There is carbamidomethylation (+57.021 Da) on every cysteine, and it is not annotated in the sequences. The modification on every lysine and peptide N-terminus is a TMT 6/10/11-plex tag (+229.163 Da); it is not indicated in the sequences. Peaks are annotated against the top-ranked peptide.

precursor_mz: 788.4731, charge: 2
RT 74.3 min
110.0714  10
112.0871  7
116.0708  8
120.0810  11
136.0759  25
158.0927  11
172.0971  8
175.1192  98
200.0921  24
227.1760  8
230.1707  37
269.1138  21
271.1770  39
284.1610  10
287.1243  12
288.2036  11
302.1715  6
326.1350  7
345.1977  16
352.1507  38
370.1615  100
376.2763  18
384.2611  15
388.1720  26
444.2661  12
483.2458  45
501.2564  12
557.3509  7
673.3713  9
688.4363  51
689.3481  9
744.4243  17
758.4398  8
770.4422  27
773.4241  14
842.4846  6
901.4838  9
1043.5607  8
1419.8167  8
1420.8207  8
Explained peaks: y1 +K = 376.28, b1 +D = 345.20, b2 +V = 444.27, b3 +I = 557.35, b5 +TD = 773.42, cleaved tag = 230.17
Peptide: DVITDIQSVK
How sure: very likely
Modifications: only the fixed ones | Molecular formula: C64[13C]8H124N14[15N]2O22 | Calculated mass: 1574.9285 Da | Intensity explained: 13% | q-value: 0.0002 | Neutral mass: 1574.932 Da

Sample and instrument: The sample was taken from Synechococcus elongatus PCC 7942 = FACHB-805. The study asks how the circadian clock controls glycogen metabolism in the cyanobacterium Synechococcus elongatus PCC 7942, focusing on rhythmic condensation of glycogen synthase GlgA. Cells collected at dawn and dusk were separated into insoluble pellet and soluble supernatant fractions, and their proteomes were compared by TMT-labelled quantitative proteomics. Sample details: strain: PCC 7942; time: dawn; extract: soluble supernatant fraction. The digesting enzyme was trypsin. Measured on Orbitrap Fusion Lumos (HCD).